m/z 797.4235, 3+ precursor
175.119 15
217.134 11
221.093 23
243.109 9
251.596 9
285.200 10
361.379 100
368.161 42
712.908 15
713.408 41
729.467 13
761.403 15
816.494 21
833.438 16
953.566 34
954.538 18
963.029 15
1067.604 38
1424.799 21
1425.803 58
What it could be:
1. YGFVNQQEPFINHSTINILR (confidence 90%)
Modified residues: none; Formula: C109H164N30O31; Precursor mass error: +12.9 ppm; Bonds covered: 8 of 19; Source protein: Vacuolin-B (vacB, Q54WZ2); Neutral mass: 2389.249 Da; Residues the ladder does not order: Y1-G2, V4-E8, P9-I11, T15-L19
Peak identities:
175.119 15 y1
217.134 11 ?
221.093 23 b2
243.109 9 int. NQ
251.596 9 ?
285.200 10 ?
361.379 100 ?
368.161 42 b3
712.908 15 y12 2+
713.408 41 ?
729.467 13 y6
761.403 15 ?
816.494 21 y7
833.438 16 ?
953.566 34 y8
954.538 18 ?
963.029 15 ?
1067.604 38 y9
1424.799 21 y12
1425.803 58 ?

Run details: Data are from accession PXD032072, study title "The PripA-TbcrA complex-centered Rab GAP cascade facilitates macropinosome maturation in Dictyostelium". This one is from Dictyostelium discoideum. For digestion, trypsin was used. Mass spectrometer: Q Exactive. Fragmentation method: HCD.